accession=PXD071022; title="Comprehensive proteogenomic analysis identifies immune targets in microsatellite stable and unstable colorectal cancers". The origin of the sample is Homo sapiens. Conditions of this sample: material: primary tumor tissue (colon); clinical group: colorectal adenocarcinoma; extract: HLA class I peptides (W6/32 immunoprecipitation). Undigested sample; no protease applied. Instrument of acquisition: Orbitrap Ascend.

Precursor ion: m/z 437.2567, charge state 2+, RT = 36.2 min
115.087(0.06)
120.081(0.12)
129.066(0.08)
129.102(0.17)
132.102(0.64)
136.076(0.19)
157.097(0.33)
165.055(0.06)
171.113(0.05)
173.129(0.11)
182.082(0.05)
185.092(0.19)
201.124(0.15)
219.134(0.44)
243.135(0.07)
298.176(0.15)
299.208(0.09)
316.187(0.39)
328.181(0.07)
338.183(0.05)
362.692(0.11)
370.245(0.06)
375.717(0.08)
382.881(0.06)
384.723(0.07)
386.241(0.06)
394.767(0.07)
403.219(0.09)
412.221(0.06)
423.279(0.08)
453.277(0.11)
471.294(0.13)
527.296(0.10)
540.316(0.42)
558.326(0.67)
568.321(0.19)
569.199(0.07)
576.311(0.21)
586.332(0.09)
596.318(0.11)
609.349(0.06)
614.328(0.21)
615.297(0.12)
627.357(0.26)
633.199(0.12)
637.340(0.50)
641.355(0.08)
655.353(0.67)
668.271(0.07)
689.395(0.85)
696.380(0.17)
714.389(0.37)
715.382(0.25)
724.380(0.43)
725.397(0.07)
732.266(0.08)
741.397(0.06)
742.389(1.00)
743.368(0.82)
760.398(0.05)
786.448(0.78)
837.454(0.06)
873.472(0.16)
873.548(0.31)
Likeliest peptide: KAVATSPSL
Confidence: high, 98%
Modifications: none; Formula: C38H68N10O13; Share of listed intensity explained: 23%; Residues whose order the peaks leave open: K1-V3
Ion assignments: b6 558.326 | y1 132.102 | y2 219.134 | b6-H2O 540.316 | y3 316.187 | y3-H2O 298.176 | y2-H2O 201.124 | b5 471.294 | y4 403.219 | b3 299.208 | b4 370.245
Apparently also in the isolation window: SPLRGGSSL [z=2] - b2 185.092 | b6 568.321 | y6 576.311 | b7 655.353 | y7 689.395 | b8 742.389 | y8 786.448